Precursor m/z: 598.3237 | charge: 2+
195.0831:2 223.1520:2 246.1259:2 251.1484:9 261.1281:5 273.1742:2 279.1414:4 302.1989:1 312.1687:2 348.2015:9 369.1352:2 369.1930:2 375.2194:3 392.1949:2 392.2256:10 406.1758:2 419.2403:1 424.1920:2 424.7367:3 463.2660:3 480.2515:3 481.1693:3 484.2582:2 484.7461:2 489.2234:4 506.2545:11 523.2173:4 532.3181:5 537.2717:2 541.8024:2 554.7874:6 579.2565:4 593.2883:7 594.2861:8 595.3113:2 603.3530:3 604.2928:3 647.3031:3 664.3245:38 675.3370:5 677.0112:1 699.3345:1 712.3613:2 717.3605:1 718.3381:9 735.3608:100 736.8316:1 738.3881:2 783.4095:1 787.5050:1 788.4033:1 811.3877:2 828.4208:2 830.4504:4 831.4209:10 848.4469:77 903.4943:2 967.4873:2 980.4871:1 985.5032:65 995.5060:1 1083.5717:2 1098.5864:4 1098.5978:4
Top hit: PLHLAASHGHR
Confidence in the match: near certain
Lower-ranked matches: none
Modified residues: none
Calculated monoisotopic mass: 1194.6370 Da
Mass error: -3.5 ppm
Matched intensity: 74%
Bond coverage: 7 of 10
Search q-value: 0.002
Order not fixed by the main ion series: H8-R11
Annotation: 223.1520 [int LH-CO] | 251.1484 [int LH] | 348.2015 [b3] | 484.7461 [y9-NH3^2] | 506.2545 [y4] | 532.3181 [b5] | 593.2883 [y5] | 603.3530 [b6] | 647.3031 [y6-NH3] | 664.3245 [y6] | 718.3381 [y7-NH3] | 735.3608 [y7] | 831.4209 [y8-NH3] | 848.4469 [y8] | 967.4873 [y9-H2O] | 985.5032 [y9] | 1098.5864 [y10]

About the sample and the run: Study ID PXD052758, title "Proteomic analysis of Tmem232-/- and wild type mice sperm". Source organism: Mus musculus. Conditions of this sample: material: sperm from caudal epididymis; time: 8 weeks old; multiplexed genotypes: Tmem232 knockout and wild type. The digestion used trypsin. Data acquired on timsTOF Pro. Note that fragments of known charge are reported as if singly charged.